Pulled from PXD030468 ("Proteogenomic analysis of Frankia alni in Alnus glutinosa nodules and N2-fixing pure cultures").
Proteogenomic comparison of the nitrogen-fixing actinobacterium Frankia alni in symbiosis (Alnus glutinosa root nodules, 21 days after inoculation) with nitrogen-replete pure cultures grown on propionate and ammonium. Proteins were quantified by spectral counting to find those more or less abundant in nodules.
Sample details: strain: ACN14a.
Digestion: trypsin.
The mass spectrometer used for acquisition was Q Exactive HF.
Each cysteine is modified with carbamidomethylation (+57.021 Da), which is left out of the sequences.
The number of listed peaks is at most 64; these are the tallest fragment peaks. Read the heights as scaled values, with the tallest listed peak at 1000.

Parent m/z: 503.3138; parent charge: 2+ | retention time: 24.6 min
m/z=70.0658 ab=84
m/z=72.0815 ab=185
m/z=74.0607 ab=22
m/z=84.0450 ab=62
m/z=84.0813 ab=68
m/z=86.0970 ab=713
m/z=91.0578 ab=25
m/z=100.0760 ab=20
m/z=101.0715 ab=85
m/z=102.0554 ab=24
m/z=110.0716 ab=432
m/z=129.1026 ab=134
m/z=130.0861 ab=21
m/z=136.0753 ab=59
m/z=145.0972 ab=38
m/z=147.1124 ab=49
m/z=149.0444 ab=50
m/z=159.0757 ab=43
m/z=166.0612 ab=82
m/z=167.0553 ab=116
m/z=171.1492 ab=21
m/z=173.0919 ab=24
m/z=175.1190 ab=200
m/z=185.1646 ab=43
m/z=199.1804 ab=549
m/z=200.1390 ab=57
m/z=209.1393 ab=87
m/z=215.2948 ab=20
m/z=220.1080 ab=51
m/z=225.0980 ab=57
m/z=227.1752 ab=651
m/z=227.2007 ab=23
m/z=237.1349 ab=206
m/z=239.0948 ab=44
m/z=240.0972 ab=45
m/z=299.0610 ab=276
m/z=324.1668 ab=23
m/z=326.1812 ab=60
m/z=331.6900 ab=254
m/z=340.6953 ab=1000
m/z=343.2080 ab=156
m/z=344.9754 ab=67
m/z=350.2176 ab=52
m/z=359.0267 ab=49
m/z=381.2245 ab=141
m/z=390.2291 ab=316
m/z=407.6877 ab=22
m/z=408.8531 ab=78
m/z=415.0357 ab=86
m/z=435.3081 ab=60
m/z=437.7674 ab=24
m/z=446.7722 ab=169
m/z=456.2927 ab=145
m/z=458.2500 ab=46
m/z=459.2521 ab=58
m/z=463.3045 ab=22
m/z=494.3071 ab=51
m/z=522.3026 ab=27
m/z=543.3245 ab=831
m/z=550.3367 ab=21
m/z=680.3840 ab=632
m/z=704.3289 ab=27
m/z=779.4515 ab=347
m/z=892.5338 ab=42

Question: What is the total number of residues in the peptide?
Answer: It has 9 residues.

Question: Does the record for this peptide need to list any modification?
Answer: The answer is no.

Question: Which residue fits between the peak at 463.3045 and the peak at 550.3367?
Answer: The difference is 87.0322, which corresponds to serine (S), residue mass 87.0320.

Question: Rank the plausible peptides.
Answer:
#1 ILVHSLPAR - 0.99

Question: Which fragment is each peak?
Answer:
y1: 175.1190
y3: 343.2080
y4: 456.2927
y5: 543.3245
y6: 680.3840
y6++: 340.6953
y7: 779.4515
y7++: 390.2291
y8: 892.5338
y8++: 446.7722
b2: 227.1752
b4: 463.3045
b5: 550.3367
y3-NH3: 326.1812
y6-H2O++: 331.6900
y7-H2O++: 381.2245
y8-H2O++: 437.7674
a2: 199.1804
a4: 435.3081
p-H2O++: 494.3071
VH-CO internal: 209.1393
HS internal: 225.0980
VH internal: 237.1349
VHS internal: 324.1668
LVH internal: 350.2176
P immonium: 70.0658
V immonium: 72.0815
L/I immonium: 86.0970
H immonium: 110.0716

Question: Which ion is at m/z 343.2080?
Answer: The annotation at m/z 343.2080 is y3, which stands for the last 3 residues (PAR), charge 1+.

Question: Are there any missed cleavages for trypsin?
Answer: It has none.

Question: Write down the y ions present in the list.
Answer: y1, y3, y4, y5, y6, y7 and y8.

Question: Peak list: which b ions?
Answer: b2, b4 and b5.